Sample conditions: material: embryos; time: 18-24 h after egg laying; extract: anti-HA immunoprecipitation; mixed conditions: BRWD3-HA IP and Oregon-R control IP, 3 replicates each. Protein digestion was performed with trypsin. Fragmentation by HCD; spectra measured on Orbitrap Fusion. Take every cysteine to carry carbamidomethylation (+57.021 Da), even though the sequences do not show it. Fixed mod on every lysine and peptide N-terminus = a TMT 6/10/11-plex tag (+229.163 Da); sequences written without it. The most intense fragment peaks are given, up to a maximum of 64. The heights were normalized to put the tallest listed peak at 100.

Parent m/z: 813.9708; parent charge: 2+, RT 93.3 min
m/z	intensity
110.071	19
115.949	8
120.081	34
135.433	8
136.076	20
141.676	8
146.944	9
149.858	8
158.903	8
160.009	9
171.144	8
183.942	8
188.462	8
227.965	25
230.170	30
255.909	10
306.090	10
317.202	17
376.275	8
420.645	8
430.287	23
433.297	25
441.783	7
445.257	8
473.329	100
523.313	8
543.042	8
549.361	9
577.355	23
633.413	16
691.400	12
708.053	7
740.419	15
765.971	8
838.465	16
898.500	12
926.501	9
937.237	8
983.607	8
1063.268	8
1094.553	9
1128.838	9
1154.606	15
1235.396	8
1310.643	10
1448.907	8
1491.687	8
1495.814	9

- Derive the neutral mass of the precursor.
  1625.927 Da, obtained as 2 × (m/z − 1.00728).

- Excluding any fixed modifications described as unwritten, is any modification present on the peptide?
  No, nothing to report.

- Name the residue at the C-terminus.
  Lysine, K.

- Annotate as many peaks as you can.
  376.275 y1 +K | 473.329 y2 +P | 317.202 b1 +S | 430.287 b2 +I | 577.355 b3 +F | 740.419 b4 +Y | 926.501 b5 +W | 1154.606 b7 +ID | 549.361 a3 | 898.500 a5 | 120.081 Imm-F | 136.076 Imm-Y | 230.170 tag ion

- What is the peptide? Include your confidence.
  SIFYWIDPK (0.99)

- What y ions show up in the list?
  y1 and y2.

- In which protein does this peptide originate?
  Phosphatidylserine synthase (Pss, Q9VPD3), residues 182 to 190.

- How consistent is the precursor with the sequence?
  From the calculated m/z, 813.9684, an error of +2.9 ppm follows.

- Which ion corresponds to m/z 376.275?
  The signal at m/z 376.275 is annotated y1: the last residue (K), charge 1+.